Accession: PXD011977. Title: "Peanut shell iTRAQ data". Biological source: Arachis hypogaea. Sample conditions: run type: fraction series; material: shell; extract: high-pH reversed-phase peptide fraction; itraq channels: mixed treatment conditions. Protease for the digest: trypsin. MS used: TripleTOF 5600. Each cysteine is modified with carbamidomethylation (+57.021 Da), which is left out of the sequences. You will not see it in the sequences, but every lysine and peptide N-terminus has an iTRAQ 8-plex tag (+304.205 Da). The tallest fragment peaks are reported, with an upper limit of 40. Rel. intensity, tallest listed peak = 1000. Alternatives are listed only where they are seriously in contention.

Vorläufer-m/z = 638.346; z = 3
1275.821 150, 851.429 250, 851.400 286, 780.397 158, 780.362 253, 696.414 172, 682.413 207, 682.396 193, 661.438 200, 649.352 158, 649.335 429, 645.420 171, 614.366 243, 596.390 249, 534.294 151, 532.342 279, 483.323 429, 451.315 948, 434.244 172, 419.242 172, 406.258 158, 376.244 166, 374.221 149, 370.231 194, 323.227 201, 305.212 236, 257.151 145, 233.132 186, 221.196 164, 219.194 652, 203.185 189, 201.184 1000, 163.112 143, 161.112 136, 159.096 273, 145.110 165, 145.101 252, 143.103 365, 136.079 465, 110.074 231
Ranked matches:
  ESAGMAFSTLYK (0.90)
PTMs: only the fixed ones | Matched intensity: 22% | Cleavages seen: 4 of 11 | Protein: TOG domain-containing protein (Ahy_A06g027591, A0A445CP60) | Neutral mass: 1912.016 Da | Order taken from the database: E1-G4, F7-Y11
Identified fragments:
- y1, 451.315
- immonium Y, 136.079
- b6, 851.429
- whole tag, 305.212
- a1, 406.258
- b4, 649.352
- b5, 780.397